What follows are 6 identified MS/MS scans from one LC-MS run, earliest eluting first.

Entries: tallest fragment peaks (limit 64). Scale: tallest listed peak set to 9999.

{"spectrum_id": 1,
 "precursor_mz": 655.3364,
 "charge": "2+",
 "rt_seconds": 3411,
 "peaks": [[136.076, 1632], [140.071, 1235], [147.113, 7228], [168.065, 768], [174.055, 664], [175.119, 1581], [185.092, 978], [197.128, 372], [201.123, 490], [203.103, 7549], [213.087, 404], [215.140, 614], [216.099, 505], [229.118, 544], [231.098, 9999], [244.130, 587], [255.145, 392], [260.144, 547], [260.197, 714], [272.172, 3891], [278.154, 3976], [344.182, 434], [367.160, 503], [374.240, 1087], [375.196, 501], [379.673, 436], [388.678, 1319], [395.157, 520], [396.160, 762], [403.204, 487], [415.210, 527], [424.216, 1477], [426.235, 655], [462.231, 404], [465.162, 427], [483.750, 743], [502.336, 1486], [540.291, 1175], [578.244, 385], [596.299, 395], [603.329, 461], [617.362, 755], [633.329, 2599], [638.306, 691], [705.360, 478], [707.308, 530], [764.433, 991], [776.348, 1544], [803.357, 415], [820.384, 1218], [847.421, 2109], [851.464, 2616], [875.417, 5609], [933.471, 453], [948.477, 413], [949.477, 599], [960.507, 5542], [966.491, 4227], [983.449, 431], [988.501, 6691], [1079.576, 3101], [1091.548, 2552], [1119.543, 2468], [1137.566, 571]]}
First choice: TEIDSFDKNLK (confidence 0.99)
Modifications: none
Mass error: +1.6 ppm
Share of listed intensity explained: 44%
What each peak is: 147.113 = y(1); 260.197 = y(2); 374.240 = y(3); 502.336 = y(4); 617.362 = y(5); 764.433 = y(6); 851.464 = y(7); 426.235 = y(7)++; 966.491 = y(8); 483.750 = y(8)++; 1079.576 = y(9); 540.291 = y(9)++; 231.098 = b(2); 344.182 = b(3); 948.477 = y(8)-H2O; 596.299 = y(10)-NH3++; 213.087 = b(2)-H2O; 203.103 = a(2); 201.123 = internal ID-CO; 229.118 = internal ID; 244.130 = internal DK; 465.162 = internal DSFD

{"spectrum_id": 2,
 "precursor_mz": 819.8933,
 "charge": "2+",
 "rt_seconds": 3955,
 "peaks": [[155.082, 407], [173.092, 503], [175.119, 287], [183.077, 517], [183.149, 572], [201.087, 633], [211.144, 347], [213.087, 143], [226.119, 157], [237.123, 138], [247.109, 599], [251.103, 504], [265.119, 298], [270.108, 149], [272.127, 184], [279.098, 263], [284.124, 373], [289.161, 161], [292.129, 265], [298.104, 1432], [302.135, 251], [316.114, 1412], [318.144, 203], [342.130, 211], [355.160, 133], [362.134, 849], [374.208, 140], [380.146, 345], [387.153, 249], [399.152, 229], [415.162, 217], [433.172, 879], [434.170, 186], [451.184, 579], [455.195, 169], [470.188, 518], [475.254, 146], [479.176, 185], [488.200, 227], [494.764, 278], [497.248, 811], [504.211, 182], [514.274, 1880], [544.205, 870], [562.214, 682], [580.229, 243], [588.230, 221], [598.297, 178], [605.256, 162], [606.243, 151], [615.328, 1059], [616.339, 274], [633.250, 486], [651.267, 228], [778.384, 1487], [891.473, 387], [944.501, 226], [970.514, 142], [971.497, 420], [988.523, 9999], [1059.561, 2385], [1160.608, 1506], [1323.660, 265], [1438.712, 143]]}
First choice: EADYTAPIYTPQNR (confidence 0.99)
Modifications: none
Mass error: +2.1 ppm
Share of listed intensity explained: 82%
What each peak is: 175.119 = y(1); 289.161 = y(2); 514.274 = y(4); 615.328 = y(5); 778.384 = y(6); 891.473 = y(7); 988.523 = y(8); 494.764 = y(8)++; 1059.561 = y(9); 1160.608 = y(10); 1323.660 = y(11); 1438.712 = y(12); 201.087 = b(2); 316.114 = b(3); 479.176 = b(4); 580.229 = b(5); 651.267 = b(6); 497.248 = y(4)-NH3; 598.297 = y(5)-NH3; 970.514 = y(8)-H2O; 971.497 = y(8)-NH3; 183.077 = b(2)-H2O; 298.104 = b(3)-H2O; 562.214 = b(5)-H2O; 633.250 = b(6)-H2O; 173.092 = a(2); 451.184 = a(4); 183.149 = internal PI-CO; 211.144 = internal PI; 226.119 = internal PQ; 237.123 = internal YT-CO; 247.109 = internal YT-H2O; 251.103 = internal DY-CO; 265.119 = internal YT; 279.098 = internal DY; 362.134 = internal DYT-H2O; 374.208 = internal PIY; 380.146 = internal DYT; 475.254 = internal PIYT

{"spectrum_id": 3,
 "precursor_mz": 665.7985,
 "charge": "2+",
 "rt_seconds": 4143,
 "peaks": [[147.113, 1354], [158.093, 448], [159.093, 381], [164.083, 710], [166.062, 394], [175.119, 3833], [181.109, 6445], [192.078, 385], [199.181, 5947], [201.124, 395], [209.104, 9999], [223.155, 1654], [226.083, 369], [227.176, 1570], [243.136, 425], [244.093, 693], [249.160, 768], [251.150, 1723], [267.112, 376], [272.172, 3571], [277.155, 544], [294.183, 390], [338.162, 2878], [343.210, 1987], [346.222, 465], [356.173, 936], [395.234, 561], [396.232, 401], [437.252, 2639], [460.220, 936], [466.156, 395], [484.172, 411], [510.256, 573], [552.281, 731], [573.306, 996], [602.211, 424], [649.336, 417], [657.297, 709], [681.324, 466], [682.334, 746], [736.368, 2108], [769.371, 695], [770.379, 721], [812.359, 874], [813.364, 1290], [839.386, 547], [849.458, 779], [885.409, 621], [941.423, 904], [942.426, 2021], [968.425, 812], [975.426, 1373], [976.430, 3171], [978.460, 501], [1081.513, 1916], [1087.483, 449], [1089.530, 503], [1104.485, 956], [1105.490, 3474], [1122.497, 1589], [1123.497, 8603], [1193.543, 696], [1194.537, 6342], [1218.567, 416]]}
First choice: HAFYMEDYVR (confidence 0.99)
Modifications: none
Mass error: +0.9 ppm
Share of listed intensity explained: 34%
What each peak is: 175.119 = y(1); 437.252 = y(3); 552.281 = y(4); 681.324 = y(5); 812.359 = y(6); 975.426 = y(7); 1122.497 = y(8); 1193.543 = y(9); 209.104 = b(2); 356.173 = b(3); 158.093 = y(1)-NH3; 1104.485 = y(8)-H2O; 338.162 = b(3)-H2O; 181.109 = a(2)

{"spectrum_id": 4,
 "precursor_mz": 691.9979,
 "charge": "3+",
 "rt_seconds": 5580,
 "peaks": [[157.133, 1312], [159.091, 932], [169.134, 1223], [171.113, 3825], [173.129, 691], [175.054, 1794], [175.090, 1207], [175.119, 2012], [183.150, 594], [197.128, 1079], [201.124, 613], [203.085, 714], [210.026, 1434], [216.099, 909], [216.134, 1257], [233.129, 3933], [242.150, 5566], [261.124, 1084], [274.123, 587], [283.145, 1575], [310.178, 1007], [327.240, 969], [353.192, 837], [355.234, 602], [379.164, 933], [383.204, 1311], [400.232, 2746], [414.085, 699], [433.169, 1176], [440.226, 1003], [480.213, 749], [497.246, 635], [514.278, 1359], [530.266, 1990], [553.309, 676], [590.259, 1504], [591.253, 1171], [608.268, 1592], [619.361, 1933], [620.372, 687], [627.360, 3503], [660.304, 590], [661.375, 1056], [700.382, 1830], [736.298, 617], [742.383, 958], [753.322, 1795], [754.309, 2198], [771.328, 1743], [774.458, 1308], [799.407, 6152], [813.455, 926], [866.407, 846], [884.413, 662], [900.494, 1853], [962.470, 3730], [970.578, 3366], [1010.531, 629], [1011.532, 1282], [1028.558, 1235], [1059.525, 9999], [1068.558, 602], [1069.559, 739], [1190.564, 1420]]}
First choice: QTYSQYIMPYGDLNPGAR (confidence 0.99)
Modifications: none
Mass error: +4.5 ppm
Share of listed intensity explained: 53%
What each peak is: 175.119 = y(1); 400.232 = y(4); 514.278 = y(5); 627.360 = y(6); 742.383 = y(7); 799.407 = y(8); 962.470 = y(9); 1059.525 = y(10); 530.266 = y(10)++; 1190.564 = y(11); 480.213 = b(4); 608.268 = b(5); 771.328 = b(6); 884.413 = b(7); 383.204 = y(4)-NH3; 497.246 = y(5)-NH3; 590.259 = b(5)-H2O; 753.322 = b(6)-H2O; 754.309 = b(6)-NH3; 866.407 = b(7)-H2O; 216.099 = internal SQ; 233.129 = internal PY-CO; 261.124 = internal PY; 379.164 = internal YSQ; 433.169 = internal PYGD; 660.304 = internal PYGDLN

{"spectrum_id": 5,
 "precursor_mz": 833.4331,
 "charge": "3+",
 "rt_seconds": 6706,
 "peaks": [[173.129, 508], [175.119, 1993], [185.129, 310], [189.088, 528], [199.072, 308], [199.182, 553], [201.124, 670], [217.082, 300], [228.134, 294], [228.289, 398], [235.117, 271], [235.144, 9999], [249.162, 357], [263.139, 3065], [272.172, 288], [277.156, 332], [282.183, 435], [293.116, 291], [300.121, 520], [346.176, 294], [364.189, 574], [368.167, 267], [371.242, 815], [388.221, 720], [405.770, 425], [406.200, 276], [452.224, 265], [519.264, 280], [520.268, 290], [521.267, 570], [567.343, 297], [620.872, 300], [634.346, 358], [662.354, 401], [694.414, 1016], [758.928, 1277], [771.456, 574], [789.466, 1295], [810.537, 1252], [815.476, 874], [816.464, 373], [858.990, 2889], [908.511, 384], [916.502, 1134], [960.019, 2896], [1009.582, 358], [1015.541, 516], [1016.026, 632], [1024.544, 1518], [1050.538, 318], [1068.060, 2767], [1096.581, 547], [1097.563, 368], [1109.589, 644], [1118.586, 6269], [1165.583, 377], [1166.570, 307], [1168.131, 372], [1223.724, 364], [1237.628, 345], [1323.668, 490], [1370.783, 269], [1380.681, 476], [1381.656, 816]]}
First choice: YVTSESDSIEFTITDLIGRPVR (confidence 0.99)
Modifications: none
Mass error: +3.0 ppm
Share of listed intensity explained: 76%
What each peak is: 175.119 = y(1); 371.242 = y(3); 810.537 = y(7); 405.770 = y(7)++; 620.872 = y(11)++; 694.414 = y(12)++; 758.928 = y(13)++; 815.476 = y(14)++; 858.990 = y(15)++; 916.502 = y(16)++; 960.019 = y(17)++; 1024.544 = y(18)++; 1068.060 = y(19)++; 1118.586 = y(20)++; 1168.131 = y(21)++; 263.139 = b(2); 364.189 = b(3); 567.343 = y(5)-NH3; 1009.582 = y(9)-NH3; 1223.724 = y(11)-NH3; 1370.783 = y(12)-NH3; 1015.541 = y(18)-H2O++; 1016.026 = y(18)-NH3++; 1109.589 = y(20)-H2O++; 346.176 = b(3)-H2O; 235.144 = a(2); 173.129 = internal VT-CO; 189.088 = internal TS; 199.072 = internal SE-H2O; 201.124 = internal VT; 217.082 = internal SE

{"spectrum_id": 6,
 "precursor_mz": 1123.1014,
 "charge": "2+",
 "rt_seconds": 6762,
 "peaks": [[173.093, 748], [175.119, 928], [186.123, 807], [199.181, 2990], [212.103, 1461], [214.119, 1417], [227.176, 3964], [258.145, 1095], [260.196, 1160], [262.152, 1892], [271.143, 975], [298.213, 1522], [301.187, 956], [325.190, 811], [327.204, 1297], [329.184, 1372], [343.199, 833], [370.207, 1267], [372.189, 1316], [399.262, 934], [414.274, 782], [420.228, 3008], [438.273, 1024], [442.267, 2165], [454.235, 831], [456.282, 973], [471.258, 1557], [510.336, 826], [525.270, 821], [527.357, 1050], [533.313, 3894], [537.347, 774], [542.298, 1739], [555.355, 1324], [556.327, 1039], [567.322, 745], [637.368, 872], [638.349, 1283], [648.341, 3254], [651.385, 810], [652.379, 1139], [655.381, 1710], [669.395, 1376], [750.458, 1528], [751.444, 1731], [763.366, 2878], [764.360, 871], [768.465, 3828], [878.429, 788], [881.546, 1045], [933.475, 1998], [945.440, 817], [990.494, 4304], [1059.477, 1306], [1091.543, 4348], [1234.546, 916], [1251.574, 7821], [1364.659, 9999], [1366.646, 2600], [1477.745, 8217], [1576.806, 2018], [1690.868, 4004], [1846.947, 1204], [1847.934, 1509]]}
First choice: ILATGVNVILC[+57.0215]TGGIDDLC[+57.0215]LK (confidence 0.99)
Modifications: carbamidomethylation on C11 and carbamidomethylation on C19
Mass error: +1.1 ppm
Share of listed intensity explained: 76%
What each peak is: 260.196 = y(2); 420.228 = y(3); 533.313 = y(4); 648.341 = y(5); 763.366 = y(6); 933.475 = y(8); 990.494 = y(9); 1091.543 = y(10); 1251.574 = y(11); 1364.659 = y(12); 1477.745 = y(13); 1576.806 = y(14); 1690.868 = y(15); 1846.947 = y(17); 227.176 = b(2); 298.213 = b(3); 399.262 = b(4); 456.282 = b(5); 555.355 = b(6); 669.395 = b(7); 768.465 = b(8); 881.546 = b(9); 1234.546 = y(11)-NH3; 438.273 = b(5)-H2O; 537.347 = b(6)-H2O; 651.385 = b(7)-H2O; 750.458 = b(8)-H2O; 751.444 = b(8)-NH3; 199.181 = a(2); 527.357 = a(6); 173.093 = internal AT; 186.123 = internal VN-CO; 214.119 = internal VN; 258.145 = internal TGV; 271.143 = internal GVN; 327.204 = internal NVI; 329.184 = internal ATGV; 343.199 = internal LATG; 370.207 = internal GVNV; 372.189 = internal TGVN

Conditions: The sample was obtained from Bombyx mori. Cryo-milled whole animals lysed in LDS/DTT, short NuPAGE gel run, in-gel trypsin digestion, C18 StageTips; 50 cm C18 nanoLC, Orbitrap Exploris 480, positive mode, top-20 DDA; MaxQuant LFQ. The sample: material: whole animal; time: egg, freshly laid (white); stage: egg. Protease for the digest: trypsin. Fragmentation by HCD; spectra measured on Orbitrap Exploris 480.